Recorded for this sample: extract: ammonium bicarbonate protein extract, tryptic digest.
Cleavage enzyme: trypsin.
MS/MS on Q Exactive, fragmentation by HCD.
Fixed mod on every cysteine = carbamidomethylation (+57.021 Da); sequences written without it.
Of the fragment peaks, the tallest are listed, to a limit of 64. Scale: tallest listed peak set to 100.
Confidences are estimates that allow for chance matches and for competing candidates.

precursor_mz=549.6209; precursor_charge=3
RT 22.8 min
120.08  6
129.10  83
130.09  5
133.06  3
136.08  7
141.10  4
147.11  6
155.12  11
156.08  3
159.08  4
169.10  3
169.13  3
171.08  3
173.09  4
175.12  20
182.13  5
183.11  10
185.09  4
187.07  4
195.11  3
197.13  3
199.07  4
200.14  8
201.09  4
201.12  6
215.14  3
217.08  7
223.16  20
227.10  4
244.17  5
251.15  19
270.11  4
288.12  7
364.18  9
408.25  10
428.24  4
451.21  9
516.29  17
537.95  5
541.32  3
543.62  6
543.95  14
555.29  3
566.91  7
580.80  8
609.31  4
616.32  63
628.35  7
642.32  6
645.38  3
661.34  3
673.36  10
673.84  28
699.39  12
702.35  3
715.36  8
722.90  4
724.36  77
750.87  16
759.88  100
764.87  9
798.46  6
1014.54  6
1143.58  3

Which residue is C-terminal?
Arginine, symbol R.

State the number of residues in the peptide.
A total of 15 residues.

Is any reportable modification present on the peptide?
Nope.

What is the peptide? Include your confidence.
KATDAESEVASLNRR
Reliability: secure
Lower-ranked matches: none

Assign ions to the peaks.
175.12	y1
645.38	y5
408.25	y7^2
516.29	y9^2
580.80	y10^2
616.32	y11^2
673.84	y12^2
724.36	y13^2
759.88	y14^2
200.14	b2
428.24	y3-NH3
541.32	y4-NH3
628.35	y5-NH3
699.39	y6-NH3
798.46	y7-NH3
1014.54	y9-NH3
1143.58	y10-NH3
715.36	y13-H2O^2
750.87	y14-H2O^2
182.13	b2-H2O
183.11	b2-NH3
543.62	precursor-H2O^3
543.95	precursor-NH3^3
159.08	int(AS)
173.09	int(AT)
187.07	int(DA)
199.07	int(TD-H2O)
201.09	int(AE)
201.12	int(SL)
217.08	int(TD)
270.11	int(ATD-H2O)
288.12	int(ATD)

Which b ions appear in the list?
b2.

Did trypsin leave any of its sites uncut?
The sequence shows 2: after K1 and R14.